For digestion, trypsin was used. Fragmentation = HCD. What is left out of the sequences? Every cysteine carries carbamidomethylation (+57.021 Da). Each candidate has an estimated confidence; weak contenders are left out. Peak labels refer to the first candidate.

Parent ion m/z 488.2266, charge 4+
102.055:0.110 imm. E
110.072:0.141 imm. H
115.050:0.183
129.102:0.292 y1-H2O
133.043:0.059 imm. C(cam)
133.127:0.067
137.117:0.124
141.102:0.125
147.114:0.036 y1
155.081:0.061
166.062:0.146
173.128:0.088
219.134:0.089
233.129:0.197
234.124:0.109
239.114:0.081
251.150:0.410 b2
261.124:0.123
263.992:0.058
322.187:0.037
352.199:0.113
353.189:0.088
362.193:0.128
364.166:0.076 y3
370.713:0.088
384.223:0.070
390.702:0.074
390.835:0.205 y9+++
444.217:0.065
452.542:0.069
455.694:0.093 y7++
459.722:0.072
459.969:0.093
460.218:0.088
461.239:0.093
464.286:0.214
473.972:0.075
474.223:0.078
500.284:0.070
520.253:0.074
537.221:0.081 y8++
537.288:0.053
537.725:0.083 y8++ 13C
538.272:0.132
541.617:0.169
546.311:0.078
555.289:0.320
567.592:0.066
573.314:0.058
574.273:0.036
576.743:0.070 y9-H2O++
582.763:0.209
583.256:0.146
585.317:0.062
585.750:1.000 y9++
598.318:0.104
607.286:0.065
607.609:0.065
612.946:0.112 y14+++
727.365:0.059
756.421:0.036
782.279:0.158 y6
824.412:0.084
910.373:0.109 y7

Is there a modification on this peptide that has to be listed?
No, none to report.

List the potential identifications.
* IHMELRPYKCEECGK: 85%
* something else: 15%

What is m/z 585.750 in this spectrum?
m/z 585.750 corresponds to y9++, i.e. the last 9 residues (PYKCEECGK), charge 2+.

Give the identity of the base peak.
m/z 585.750 is due to y9++, that is, the last 9 residues (PYKCEECGK), charge 2+.

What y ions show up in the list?
y1, y3, y6, y7, y8, y9 and y14.

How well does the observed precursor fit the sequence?
Against the calculated m/z of 488.2312, the error is -9.5 ppm.